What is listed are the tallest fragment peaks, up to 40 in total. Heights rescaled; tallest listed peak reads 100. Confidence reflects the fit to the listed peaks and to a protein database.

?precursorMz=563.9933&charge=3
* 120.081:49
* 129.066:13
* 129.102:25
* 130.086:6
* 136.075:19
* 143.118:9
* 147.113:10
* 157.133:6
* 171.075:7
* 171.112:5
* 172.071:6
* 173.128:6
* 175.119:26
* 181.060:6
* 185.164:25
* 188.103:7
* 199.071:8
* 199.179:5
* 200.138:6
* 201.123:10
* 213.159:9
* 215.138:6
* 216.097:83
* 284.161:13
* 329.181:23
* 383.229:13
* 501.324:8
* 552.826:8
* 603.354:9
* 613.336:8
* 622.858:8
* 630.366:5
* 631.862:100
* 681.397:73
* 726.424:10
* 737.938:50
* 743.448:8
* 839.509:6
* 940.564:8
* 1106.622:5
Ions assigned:
  631.862 y11 2+
  216.097 b2
  681.397 y12 2+
  737.938 y13 2+
  120.081 imm. F
  175.119 y1
  185.164 internal LV-CO
  329.181 b3
  726.424 y6-NH3
  603.354 y10 2+
  213.159 internal LV
  143.118 internal AV-CO
  552.826 y9 2+
  940.564 y8-NH3
  743.448 y6
  199.071 b2-NH3
  622.858 y11-H2O 2+
  613.336 y5-NH3
  501.324 y4
  188.103 a2
  215.138 internal TL
  839.509 y7-NH3
  171.112 internal AV
  630.366 y5
First choice: TNLVGTFTLLEAVRR
Estimated confidence: high, 99%
Close rivals: none close
Molecular formula: C75H128N22O22
Calculated mass: 1688.9574 Da
Matched intensity: 78%
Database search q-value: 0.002
Observed mass: 1688.958 Da
Order not shown by the fragments: T1-N2, F7-L9, A12-R14

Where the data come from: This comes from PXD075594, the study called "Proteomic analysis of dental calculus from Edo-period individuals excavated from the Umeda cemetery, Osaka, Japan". The sample was digested using trypsin. The mass spectrometer used was Q Exactive Plus, with HCD as the fragmentation method.